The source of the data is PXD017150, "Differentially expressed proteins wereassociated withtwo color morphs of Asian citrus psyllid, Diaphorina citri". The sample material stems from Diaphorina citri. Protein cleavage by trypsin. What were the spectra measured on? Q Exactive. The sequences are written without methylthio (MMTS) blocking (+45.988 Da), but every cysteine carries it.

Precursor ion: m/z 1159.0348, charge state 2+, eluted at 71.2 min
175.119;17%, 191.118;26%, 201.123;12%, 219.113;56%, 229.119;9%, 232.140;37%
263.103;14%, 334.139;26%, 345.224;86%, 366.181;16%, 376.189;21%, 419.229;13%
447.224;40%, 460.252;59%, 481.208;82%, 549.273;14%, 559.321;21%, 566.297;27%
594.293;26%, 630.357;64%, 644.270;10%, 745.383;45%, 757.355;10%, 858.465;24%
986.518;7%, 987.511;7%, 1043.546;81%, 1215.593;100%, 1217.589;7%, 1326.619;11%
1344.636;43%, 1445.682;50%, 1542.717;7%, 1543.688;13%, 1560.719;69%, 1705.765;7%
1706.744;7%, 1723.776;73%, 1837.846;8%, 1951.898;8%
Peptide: FAFDIYDTEGN(+0.98)GQIDAVDLGR
Probability correct: 98%
Calculated mass: 2316.0546 Da
Error: +0.2 ppm
Intensity explained: 95%
Bonds covered: 18 of 20
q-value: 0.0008
Protein match: Myosin light chain alkali (LOC103508000, A0A1S3CZ62)
Location: 14-34
Organism: Diaphorina citri
Measured neutral mass: 2316.055 Da
Order not fixed by the main ion series: F1-A2, G10-N11
Peak annotations:
  175.12 y1
  191.12 a2
  201.12 internal DI-CO
  219.11 b2
  229.12 internal DI
  232.14 y2
  263.10 internal FD
  334.14 internal AFD
  345.22 y3
  366.18 b3
  376.19 internal FDI
  447.22 internal AFDI
  460.25 y4
  481.21 b4
  559.32 y5
  566.30 a5
  594.29 b5
  630.36 y6
  745.38 y7
  757.36 b6
  858.47 y8
  986.52 y9
  1043.55 y10
  1215.59 y12
  1326.62 y13-H2O
  1344.64 y13
  1445.68 y14
  1542.72 y15-H2O
  1543.69 y15-NH3
  1560.72 y15
  1705.77 y16-H2O
  1706.74 y16-NH3
  1723.78 y16
  1951.90 y18